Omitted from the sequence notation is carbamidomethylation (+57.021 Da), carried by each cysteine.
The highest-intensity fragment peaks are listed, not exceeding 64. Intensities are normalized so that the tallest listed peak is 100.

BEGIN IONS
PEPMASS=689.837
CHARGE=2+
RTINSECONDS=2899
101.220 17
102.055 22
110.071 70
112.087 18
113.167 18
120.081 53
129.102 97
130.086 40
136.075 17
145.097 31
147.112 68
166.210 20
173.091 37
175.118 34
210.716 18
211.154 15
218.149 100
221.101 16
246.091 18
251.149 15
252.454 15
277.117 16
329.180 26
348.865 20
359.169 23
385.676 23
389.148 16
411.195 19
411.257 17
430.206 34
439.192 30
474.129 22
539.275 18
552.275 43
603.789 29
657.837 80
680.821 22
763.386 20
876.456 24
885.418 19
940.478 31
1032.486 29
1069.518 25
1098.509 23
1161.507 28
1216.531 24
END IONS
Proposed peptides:
1) TAEHLM(+15.99)SVFEAK (confidence 0.99)
Chemical formula: C60H95N15O20S
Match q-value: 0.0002
Measured neutral mass: 1377.659 Da
Fragment ions: 102.055 = imm E, 110.071 = imm H, 120.081 = imm F, 129.102 = y1-H2O, 130.086 = y1-NH3, 145.097 = a2, 147.112 = y1, 173.091 = b2, 218.149 = y2, 251.149 = int. HL, 277.117 = int. FE, 329.180 = y3-H2O, 411.195 = a4, 439.192 = b4, 539.275 = y9²⁺, 552.275 = b5, 603.789 = y10²⁺, 657.837 = parent-CH4SO²⁺, 885.418 = b8, 940.478 = y8, 1032.486 = b9

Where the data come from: Species of origin: Marchantia polymorpha. Conditions of this sample: run type: fraction series; material: thallus with rhizoids; pooled conditions: Tak-1, Tak-2, Mpfer-1, Mpmri-1; extract: strong cation exchange fractionation; fraction: SCX fraction 8. Protease used: trypsin. Tandem mass spectra were obtained on Q Exactive Plus by means of HCD fragmentation.